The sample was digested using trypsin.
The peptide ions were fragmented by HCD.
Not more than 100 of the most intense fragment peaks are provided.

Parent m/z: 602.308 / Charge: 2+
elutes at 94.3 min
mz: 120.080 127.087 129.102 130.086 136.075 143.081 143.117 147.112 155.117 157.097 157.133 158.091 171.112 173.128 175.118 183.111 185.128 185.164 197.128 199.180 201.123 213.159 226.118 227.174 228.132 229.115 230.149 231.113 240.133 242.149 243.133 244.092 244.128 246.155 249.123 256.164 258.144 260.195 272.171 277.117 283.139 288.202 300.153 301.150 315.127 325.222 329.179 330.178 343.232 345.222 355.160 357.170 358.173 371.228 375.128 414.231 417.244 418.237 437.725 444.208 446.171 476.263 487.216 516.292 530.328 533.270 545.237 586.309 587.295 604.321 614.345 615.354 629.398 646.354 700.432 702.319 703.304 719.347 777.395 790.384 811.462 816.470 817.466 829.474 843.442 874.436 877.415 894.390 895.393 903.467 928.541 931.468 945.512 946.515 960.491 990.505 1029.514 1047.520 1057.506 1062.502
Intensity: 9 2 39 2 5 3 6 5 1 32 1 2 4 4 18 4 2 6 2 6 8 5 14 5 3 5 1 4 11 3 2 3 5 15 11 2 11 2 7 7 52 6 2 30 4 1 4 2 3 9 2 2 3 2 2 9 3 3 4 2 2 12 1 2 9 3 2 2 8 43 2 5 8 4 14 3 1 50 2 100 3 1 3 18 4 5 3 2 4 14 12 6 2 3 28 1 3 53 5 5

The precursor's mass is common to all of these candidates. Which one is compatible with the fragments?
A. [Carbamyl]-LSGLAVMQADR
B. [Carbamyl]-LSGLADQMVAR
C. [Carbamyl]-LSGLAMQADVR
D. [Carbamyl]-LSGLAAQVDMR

The answer is B, [Carbamyl]-LSGLADQMVAR.

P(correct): 99%
Matched peaks: 175.118 -> y1; 246.155 -> y2; 345.222 -> y3; 476.263 -> y4; 604.321 -> y5; 719.347 -> y6; 790.384 -> y7; 903.467 -> y8; 960.491 -> y9; 1047.520 -> y10; 157.097 -> b1; 244.128 -> b2; 301.150 -> b3; 414.231 -> b4; 158.091 -> y1-NH3; 587.295 -> y5-NH3; 702.319 -> y6-NH3; 226.118 -> b2-H2O; 283.139 -> b3-H2O; 129.102 -> a1; 143.117 -> int GL-CO; 157.133 -> int LA-CO; 171.112 -> int GL; 185.128 -> int LA; 240.133 -> int SGL-H2O; 242.149 -> int GLA; 244.092 -> int DQ; 258.144 -> int SGL; 300.153 -> int LAD; 315.127 -> int ADQ; 329.179 -> int SGLA; 446.171 -> int ADQM